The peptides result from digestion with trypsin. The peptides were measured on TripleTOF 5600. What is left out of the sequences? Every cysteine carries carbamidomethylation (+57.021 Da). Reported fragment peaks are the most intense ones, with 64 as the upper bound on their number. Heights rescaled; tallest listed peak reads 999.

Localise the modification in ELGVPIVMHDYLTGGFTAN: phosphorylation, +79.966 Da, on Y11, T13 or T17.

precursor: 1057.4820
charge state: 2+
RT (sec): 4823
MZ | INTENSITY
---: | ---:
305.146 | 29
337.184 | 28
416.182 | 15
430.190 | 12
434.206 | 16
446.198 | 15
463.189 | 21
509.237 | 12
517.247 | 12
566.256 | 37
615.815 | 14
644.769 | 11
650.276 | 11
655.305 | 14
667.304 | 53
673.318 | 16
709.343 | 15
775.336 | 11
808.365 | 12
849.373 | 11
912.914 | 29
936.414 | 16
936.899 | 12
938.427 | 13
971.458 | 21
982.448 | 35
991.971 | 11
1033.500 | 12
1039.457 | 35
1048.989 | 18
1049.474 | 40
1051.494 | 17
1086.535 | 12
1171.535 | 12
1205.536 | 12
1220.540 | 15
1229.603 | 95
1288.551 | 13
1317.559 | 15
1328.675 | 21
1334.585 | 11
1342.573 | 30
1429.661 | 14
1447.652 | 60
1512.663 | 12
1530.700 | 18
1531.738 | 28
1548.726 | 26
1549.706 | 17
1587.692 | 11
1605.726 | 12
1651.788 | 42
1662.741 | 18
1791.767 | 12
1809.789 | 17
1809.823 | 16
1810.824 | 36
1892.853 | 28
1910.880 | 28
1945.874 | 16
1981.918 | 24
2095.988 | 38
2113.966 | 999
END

It is Y11, and not T13, that fits y7 at 667.304, b11 at 1334.585 and b12 at 1447.652. The fragment evidence, y6 at 566.256, y7 at 667.304 and b12 at 1447.652, agrees with Y11 but not with T17. The peptide is ELGVPIVMHDY(ph)LTGGFTAN, with the modification on Y11.

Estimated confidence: very strong, 99%
Peaks accounted for: [(305.15, "y3"), (434.21, "y4-H2O"), (509.24, "y5"), (566.26, "y6"), (650.28, "y7-NH3"), (667.30, "y7"), (849.37, "y15-H2O^2"), (936.41, "y17^2"), (982.45, "b18-H2O^2"), (1048.99, "precursor-NH3^2"), (1334.59, "b11"), (1429.66, "b12-H2O"), (1447.65, "b12"), (1530.70, "b13-H2O"), (1548.73, "b13"), (1605.73, "b14"), (1662.74, "b15"), (1809.82, "b16"), (1892.85, "b17-H2O"), (1910.88, "b17"), (1981.92, "b18"), (2113.97, "precursor")]